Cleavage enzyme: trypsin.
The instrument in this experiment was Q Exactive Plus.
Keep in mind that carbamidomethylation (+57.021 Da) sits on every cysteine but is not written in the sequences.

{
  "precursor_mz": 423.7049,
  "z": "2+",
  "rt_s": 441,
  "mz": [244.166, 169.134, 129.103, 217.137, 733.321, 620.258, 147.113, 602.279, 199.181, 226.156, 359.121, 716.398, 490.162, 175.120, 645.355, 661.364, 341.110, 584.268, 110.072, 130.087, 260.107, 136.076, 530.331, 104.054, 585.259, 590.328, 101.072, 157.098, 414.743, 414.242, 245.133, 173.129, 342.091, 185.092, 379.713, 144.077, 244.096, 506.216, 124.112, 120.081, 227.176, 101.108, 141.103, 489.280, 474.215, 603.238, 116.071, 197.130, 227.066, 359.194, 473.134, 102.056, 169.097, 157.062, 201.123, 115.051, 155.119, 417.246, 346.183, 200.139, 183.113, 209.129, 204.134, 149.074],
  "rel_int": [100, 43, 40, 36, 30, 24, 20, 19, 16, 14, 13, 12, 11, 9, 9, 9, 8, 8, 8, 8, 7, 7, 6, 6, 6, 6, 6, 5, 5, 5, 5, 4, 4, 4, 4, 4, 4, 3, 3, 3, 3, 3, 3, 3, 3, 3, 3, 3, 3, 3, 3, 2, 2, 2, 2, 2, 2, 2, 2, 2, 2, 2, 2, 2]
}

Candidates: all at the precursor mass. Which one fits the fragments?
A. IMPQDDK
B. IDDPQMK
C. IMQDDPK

C (IMQDDPK). Tally of matched b and y ions: 5 for A, 2 for B and 8 for C.

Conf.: 0.99
Fragment assignments: 147.113 y1 | 244.166 y2 | 359.194 y3 | 474.215 y4 | 602.279 y5 | 733.321 y6 | 245.133 b2 | 603.238 b5 | 129.103 y1-H2O | 130.087 y1-NH3 | 226.156 y2-H2O | 584.268 y5-H2O | 585.259 y5-NH3 | 217.137 a2 | 260.107 internal MQ | 359.121 internal QDD | 490.162 internal MQDD | 101.072 immonium Q | 101.108 immonium K | 104.054 immonium M